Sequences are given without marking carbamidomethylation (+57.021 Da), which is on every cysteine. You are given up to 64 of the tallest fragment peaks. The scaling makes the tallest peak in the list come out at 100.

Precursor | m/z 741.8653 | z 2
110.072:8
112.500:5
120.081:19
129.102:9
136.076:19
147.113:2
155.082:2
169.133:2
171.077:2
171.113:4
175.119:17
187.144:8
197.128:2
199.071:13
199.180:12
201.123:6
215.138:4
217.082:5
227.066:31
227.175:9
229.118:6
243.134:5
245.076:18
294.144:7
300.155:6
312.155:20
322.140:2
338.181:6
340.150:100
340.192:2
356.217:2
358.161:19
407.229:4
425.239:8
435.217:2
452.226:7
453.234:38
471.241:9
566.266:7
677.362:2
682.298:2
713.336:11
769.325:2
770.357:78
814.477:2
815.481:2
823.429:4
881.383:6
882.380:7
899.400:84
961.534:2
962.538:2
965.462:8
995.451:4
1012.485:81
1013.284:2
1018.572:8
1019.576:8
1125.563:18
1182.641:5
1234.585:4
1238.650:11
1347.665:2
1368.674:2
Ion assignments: 175.119 y1 | 338.181 y2 | 452.226 y3 | 566.266 y4 | 713.336 y5 | 770.357 y6 | 899.400 y7 | 1012.485 y8 | 1125.563 y9 | 1238.650 y10 | 245.076 b2 | 358.161 b3 | 471.241 b4 | 881.383 y7-H2O | 882.380 y7-NH3 | 995.451 y8-NH3 | 227.066 b2-H2O | 340.150 b3-H2O | 453.234 b4-H2O | 217.082 a2 | 199.180 internal LL-CO | 201.123 internal DL-CO | 215.138 internal LE-CO | 227.175 internal LL | 229.118 internal DL | 243.134 internal LE | 300.155 internal LEG | 356.217 internal LLE | 120.081 Imm-F | 136.076 Imm-Y
Top candidate: [Acetyl]-SDLLLEGFNNYR (prob. 65%); alternatively other (prob. 35%)

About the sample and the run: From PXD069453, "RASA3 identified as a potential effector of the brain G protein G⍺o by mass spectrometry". Source organism: Mus musculus. Sample details: material: whole brain lysate immunoprecipitate; treatment: anti-Gαo IP, GDP; dose: 100 µM nucleotide; extract: gel plug in-gel tryptic digest. The enzyme used for digestion was trypsin. The measurements used Q Exactive Plus as the mass spectrometer and HCD for fragmentation.